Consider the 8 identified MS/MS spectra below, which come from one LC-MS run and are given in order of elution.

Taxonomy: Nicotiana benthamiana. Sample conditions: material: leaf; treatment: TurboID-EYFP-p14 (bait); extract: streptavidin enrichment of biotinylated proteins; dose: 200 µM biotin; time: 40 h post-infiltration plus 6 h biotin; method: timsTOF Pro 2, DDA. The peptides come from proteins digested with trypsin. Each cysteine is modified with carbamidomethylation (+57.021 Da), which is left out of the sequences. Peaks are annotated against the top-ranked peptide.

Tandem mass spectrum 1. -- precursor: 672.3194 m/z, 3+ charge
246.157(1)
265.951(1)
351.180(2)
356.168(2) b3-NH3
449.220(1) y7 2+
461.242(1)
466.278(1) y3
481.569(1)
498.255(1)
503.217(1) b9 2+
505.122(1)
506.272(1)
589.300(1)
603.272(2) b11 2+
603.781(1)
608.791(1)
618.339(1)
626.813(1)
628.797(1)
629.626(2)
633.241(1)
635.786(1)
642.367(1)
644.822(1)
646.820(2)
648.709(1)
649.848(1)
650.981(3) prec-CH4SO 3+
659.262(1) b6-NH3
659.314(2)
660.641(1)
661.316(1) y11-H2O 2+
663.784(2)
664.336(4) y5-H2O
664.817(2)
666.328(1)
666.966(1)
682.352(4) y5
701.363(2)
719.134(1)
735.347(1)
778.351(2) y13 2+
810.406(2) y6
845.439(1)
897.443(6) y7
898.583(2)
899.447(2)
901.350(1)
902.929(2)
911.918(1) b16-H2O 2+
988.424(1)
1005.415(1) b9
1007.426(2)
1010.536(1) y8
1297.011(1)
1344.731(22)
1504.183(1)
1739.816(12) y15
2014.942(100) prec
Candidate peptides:
1) KM[+15.9949]PSSEEEAISQSEYKR | 90%
Precursor error: +2.5 ppm
Neutral mass: 2013.936 Da

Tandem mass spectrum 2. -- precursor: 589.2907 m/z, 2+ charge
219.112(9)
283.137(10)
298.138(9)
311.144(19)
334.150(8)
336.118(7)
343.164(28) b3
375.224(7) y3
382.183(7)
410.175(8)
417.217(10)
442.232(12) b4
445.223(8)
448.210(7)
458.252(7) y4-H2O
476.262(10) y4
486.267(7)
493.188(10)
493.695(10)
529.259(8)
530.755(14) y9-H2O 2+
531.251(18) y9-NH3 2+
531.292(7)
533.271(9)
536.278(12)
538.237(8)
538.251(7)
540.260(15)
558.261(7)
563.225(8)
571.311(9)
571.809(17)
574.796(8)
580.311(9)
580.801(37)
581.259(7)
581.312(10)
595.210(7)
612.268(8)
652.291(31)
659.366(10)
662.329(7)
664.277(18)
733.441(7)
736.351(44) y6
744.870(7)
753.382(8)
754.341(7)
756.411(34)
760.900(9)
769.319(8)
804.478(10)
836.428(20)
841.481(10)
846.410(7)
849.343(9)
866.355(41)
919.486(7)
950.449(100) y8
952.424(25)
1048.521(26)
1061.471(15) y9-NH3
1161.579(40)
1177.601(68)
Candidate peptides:
1) VQDVMETVEK | 99%
Precursor error: -2.4 ppm
Neutral mass: 1176.567 Da

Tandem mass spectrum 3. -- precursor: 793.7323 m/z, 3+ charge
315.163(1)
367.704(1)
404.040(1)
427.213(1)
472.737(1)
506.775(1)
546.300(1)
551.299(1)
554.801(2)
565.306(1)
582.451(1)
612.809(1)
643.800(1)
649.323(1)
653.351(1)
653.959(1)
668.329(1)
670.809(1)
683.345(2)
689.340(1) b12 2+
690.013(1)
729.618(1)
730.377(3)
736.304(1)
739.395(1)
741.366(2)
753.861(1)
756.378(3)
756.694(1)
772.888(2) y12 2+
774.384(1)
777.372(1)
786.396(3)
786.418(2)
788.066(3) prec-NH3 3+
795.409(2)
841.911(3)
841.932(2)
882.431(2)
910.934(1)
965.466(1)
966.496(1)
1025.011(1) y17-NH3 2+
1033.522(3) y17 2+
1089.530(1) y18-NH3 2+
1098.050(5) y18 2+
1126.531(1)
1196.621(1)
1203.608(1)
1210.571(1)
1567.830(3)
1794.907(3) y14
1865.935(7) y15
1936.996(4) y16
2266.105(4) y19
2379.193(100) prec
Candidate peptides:
1) LAEEAALHEREQQQEIELSR | 90%
Precursor error: -3.2 ppm
Neutral mass: 2378.175 Da

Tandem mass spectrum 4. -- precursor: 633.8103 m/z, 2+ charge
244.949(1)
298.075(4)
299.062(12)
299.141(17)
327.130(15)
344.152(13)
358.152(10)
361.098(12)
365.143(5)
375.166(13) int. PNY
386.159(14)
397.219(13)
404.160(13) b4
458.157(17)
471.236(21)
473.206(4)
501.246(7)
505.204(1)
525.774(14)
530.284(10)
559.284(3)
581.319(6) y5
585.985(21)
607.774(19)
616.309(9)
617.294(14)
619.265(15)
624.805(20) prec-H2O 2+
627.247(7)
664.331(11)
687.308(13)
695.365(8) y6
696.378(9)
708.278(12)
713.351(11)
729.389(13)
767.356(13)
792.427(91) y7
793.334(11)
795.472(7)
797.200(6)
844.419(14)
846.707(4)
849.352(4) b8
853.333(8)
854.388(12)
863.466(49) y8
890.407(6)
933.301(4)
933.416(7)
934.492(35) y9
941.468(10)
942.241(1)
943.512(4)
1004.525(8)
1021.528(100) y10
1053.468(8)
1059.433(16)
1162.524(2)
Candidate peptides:
1) NMSAAPNYASLK | 99%
Precursor error: -1.1 ppm
Neutral mass: 1265.606 Da

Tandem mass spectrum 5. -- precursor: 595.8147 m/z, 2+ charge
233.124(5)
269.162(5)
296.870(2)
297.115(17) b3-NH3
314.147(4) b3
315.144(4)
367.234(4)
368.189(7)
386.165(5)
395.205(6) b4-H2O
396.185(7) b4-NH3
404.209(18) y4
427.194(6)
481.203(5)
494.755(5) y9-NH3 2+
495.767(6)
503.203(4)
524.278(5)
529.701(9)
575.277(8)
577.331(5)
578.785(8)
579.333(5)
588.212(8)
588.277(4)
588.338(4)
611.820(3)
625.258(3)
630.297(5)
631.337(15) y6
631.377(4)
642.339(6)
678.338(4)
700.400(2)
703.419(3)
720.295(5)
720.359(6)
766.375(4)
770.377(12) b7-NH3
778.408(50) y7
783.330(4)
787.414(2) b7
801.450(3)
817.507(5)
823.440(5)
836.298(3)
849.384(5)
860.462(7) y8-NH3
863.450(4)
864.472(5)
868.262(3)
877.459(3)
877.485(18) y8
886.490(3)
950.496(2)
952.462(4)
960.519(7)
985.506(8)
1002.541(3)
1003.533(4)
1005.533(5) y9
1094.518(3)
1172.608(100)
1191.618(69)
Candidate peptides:
1) QGQVFNIEAGK | 99%
Precursor error: +4.8 ppm
Neutral mass: 1189.615 Da

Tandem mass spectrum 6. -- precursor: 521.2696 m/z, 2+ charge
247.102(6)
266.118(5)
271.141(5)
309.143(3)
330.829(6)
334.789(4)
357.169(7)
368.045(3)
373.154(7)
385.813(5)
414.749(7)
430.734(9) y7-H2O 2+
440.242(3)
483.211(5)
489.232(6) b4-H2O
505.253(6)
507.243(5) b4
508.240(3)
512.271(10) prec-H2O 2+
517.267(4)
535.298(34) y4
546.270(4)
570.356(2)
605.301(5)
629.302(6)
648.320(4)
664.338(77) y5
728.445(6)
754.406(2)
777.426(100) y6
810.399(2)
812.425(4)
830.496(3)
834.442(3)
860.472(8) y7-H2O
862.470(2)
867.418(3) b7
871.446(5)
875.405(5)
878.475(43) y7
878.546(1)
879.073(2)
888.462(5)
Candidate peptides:
1) YTLENFVR | 99%
Precursor error: -4.3 ppm
Neutral mass: 1040.525 Da

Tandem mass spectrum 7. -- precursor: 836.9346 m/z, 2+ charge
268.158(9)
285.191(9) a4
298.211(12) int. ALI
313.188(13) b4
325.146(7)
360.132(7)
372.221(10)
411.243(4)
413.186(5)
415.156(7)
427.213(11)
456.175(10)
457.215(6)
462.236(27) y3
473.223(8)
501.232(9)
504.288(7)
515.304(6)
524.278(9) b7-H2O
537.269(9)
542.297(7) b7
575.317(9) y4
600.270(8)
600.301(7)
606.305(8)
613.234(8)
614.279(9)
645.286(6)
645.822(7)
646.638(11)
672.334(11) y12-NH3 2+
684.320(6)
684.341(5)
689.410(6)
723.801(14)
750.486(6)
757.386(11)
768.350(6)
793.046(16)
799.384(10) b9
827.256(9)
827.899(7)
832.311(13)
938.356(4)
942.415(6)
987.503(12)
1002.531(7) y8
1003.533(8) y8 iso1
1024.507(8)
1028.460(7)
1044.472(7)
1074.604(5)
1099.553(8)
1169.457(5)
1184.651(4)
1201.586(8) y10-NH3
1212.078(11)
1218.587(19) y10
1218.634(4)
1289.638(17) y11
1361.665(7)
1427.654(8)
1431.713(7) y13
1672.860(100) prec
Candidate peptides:
1) IGAAAASEQDALIWEK | 99%
Precursor error: +4.7 ppm
Neutral mass: 1671.855 Da

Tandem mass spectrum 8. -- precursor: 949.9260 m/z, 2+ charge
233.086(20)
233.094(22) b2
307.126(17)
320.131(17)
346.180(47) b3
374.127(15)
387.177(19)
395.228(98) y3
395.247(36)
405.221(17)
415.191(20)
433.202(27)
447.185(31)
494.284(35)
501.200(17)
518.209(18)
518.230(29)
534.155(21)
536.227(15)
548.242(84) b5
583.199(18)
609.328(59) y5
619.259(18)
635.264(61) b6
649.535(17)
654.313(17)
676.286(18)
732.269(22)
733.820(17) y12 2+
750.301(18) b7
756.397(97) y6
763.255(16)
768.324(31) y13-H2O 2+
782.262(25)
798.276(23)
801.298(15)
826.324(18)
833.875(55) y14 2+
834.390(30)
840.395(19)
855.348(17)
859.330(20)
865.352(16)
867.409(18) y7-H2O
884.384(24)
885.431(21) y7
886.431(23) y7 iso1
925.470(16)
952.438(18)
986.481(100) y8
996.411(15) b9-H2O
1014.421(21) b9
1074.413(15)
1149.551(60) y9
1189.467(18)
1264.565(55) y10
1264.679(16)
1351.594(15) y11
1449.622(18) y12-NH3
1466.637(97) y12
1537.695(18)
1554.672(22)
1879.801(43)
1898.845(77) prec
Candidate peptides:
1) TMISDSDYTEFDVFTK | 99%
Precursor error: +4.4 ppm
Neutral mass: 1897.837 Da